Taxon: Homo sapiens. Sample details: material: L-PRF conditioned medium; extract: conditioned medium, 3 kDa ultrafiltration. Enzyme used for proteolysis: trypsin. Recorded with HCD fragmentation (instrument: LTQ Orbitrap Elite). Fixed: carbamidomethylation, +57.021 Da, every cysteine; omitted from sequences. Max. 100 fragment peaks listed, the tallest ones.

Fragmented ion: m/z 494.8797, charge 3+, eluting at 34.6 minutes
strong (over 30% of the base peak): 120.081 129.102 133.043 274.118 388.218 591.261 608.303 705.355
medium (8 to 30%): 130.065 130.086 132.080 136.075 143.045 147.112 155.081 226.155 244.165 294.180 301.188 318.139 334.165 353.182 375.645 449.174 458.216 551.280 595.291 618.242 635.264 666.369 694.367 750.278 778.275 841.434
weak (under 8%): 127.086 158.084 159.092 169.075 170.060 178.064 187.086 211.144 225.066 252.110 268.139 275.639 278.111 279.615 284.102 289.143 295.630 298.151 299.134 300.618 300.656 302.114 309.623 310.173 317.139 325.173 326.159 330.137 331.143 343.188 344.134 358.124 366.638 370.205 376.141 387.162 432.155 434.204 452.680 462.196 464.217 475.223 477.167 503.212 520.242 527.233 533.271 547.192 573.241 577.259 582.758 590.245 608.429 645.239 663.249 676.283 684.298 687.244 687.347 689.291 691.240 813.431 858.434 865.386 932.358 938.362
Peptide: DWRCCPGYSGPK
How sure: very strong
Not ruled out: n/a
Mass error: -0.5 ppm | Explained intensity: 61% | Cleavages seen: 11 of 11 | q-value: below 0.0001 | Organism: Homo sapiens | Neutral mass: 1481.617 Da | Peptide ends: one end was not made by the enzyme | Order not fixed by the main ion series: none
Explained peaks: y7 = 705.355; y6 = 608.303; a2 = 274.118; y1-H2O = 129.102; y4 = 388.218; y10 2+ = 591.261; imm(C(cam)) = 133.043; y1 = 147.112; imm(Y) = 136.075; y2 = 244.165; y5 = 551.280; y3 = 301.188; y7 2+ = 353.182; b4 = 618.242; a5 = 750.278; b5 = 778.275; y1-NH3 = 130.086; b3 = 458.216; y2-H2O = 226.155; int PG = 155.081; b7 = 932.358; b2 = 302.114; a4 = 590.245; b2-H2O = 284.102; imm(W) = 159.092; int PG-CO = 127.086; y7-H2O = 687.347; int PGYSG = 462.196; b4 2+ = 309.623; y11 2+ = 684.298; int WRCC = 663.249; int RC-CO = 289.143; b4-H2O 2+ = 300.618; y8 = 865.386; int WR = 343.188; y5-H2O = 533.271; int RCC = 477.167; int RC = 317.139; y4-H2O = 370.205